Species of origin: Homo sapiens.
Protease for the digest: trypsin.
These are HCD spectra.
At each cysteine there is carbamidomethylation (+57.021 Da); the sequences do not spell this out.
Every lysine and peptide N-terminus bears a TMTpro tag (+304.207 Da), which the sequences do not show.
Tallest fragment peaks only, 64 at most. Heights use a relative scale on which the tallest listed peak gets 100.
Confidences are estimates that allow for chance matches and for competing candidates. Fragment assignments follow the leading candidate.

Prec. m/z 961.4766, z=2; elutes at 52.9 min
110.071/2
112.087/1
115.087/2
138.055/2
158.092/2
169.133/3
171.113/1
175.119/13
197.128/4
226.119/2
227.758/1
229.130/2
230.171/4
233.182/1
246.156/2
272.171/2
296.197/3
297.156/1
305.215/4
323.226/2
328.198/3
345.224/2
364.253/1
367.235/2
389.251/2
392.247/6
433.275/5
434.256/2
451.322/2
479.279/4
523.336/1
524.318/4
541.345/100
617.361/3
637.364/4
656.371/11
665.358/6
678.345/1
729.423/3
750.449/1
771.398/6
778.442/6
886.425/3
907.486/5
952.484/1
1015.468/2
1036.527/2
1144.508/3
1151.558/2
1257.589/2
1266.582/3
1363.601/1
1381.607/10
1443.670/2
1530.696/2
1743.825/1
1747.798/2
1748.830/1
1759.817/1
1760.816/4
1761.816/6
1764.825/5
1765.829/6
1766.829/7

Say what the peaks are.
imm R-17: 112.087
y1-17: 158.092
internal PV-28: 169.133
internal VA: 171.113
y1: 175.119
internal PV: 197.128
y2-17: 229.130
y2: 246.156
internal PVV: 296.197
tag ion: 305.215
y3-17: 328.198
y3: 345.224
a1: 364.253
internal PVVA: 367.235
b1: 392.247
b2: 479.279
y5-17: 524.318
y5: 541.345
a3: 637.364
y6: 656.371
b3: 665.358
a4: 750.449
y7: 771.398
b4: 778.442
y8: 886.425
b5: 907.486
y9: 1015.468
b6: 1036.527
y10: 1144.508
b7: 1151.558
y11: 1257.589
b8: 1266.582
b9-18: 1363.601
b9: 1381.607
y12: 1443.670
y13: 1530.696

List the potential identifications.
SSWLEEDDDPVVAR [99%]

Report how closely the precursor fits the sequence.
From the calculated m/z, 961.4768, an error of -0.2 ppm follows.

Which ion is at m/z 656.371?
That's y6 at m/z 656.371, in other words the last 6 residues (DPVVAR), charge 1+.

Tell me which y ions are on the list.
y1, y2, y3, y5, y6, y7, y8, y9, y10, y11, y12 and y13.

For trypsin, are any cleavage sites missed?
It has none.